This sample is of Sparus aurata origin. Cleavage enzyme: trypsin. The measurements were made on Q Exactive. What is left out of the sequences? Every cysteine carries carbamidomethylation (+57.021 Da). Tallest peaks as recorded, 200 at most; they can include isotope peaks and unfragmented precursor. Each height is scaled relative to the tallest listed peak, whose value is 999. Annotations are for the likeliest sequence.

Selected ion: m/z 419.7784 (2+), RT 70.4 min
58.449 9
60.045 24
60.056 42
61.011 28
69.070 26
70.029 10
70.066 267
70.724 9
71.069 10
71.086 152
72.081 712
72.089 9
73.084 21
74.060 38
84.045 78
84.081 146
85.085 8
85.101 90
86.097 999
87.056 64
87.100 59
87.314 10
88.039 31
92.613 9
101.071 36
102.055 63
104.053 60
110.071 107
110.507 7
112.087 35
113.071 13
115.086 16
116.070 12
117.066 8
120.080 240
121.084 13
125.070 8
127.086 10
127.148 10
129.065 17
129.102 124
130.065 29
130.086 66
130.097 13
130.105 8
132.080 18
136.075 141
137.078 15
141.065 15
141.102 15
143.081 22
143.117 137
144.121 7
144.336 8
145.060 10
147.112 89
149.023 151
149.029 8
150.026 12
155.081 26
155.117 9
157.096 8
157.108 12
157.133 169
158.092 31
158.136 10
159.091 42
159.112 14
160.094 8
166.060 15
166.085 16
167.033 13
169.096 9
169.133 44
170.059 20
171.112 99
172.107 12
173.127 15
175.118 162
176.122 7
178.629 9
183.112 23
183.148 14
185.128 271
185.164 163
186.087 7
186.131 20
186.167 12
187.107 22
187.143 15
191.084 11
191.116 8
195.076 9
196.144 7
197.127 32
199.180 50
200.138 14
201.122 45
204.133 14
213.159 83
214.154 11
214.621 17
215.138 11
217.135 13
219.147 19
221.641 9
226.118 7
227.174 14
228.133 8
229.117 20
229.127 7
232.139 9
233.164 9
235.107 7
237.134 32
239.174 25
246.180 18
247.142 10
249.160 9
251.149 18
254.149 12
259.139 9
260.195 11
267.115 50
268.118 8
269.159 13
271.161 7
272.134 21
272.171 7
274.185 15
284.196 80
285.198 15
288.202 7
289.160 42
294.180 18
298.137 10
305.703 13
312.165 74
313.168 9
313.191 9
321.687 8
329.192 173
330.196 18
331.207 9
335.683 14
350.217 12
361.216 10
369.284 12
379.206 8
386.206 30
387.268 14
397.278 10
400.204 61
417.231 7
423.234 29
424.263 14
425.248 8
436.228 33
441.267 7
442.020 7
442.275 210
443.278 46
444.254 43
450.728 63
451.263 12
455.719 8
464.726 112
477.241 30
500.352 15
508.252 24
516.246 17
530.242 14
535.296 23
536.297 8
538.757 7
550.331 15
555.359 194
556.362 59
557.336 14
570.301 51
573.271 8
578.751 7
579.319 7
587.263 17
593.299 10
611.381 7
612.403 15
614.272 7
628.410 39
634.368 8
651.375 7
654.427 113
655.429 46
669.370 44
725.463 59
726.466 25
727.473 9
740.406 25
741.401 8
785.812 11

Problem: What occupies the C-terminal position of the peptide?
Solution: Arginine, written R.

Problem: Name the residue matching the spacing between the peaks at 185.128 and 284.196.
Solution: The observed gap, 99.068, agrees with the residue mass of valine (V), 99.068.

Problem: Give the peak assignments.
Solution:
70.066 → immonium P
71.069 → immonium P iso1
72.081 → immonium V
73.084 → immonium V iso1
86.097 → immonium L/I
87.100 → immonium L/I iso1
112.087 → immonium R-NH3
127.086 → int(PG-CO)
143.117 → int(AV-CO)
144.121 → int(AV-CO) iso1
155.081 → int(PG)
157.108 → y1-H2O
157.133 → a2
158.092 → y1-NH3
158.136 → a2 iso1
171.112 → int(AV)
175.118 → y1
176.122 → y1 iso1
185.128 → b2
185.164 → int(VI-CO)
186.131 → b2 iso1
186.167 → int(VI-CO) iso1
199.180 → int(IL-CO)
213.159 → int(VI)
221.641 → y4 2+
227.174 → int(IL)
232.139 → y2
284.196 → b3
285.198 → b3 iso1
312.165 → y3-NH3
313.168 → y3-NH3 iso1
329.192 → y3
330.196 → y3 iso1
369.284 → a4
397.278 → b4
424.263 → y4-H2O
425.248 → y4-NH3
442.275 → y4
443.278 → y4 iso1
555.359 → y5
556.362 → y5 iso1
654.427 → y6
655.429 → y6 iso1
725.463 → y7
726.466 → y7 iso1
727.473 → y7 iso2

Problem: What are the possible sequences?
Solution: LAVILPGR
Confidence: 99%